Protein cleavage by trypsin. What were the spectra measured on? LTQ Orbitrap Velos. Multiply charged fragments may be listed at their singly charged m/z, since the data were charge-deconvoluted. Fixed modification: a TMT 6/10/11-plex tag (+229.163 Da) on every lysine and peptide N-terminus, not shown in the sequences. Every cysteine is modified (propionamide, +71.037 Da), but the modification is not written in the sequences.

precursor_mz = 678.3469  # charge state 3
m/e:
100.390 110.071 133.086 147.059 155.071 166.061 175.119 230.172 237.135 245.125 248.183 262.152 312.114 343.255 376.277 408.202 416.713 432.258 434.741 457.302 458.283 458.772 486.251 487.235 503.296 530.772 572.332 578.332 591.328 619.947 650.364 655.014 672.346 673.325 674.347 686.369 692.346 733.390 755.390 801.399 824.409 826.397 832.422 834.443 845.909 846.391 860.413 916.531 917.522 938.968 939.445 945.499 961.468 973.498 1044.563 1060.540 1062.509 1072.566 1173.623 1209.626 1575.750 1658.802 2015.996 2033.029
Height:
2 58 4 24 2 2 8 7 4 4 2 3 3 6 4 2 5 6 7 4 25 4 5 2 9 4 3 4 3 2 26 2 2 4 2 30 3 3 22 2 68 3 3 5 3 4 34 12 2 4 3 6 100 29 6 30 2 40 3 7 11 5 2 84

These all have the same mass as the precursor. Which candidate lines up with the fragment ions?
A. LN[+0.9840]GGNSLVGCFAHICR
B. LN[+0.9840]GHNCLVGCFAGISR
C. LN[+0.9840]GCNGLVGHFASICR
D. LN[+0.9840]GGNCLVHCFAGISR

Answer: D

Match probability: 0.99
Peaks accounted for:
immonium H: 110.071
y1: 175.119
tag ion: 230.172
internal VH: 237.135
y2-NH3: 245.125
y2: 262.152
internal HC: 312.114
b1: 343.255
y4: 432.258
b2: 458.283
y5: 503.296
y9++: 530.772
b4: 572.332
y6: 650.364
precursor-H2O+++: 672.346
b5: 686.369
b10++: 692.346
b12++: 801.399
y7: 824.409
a6: 832.422
b6: 860.413
a7: 945.499
y8: 961.468
b7: 973.498
y9: 1060.540
b8: 1072.566
y10: 1173.623
b9: 1209.626
y14: 1575.750
b13: 1658.802
precursor: 2033.029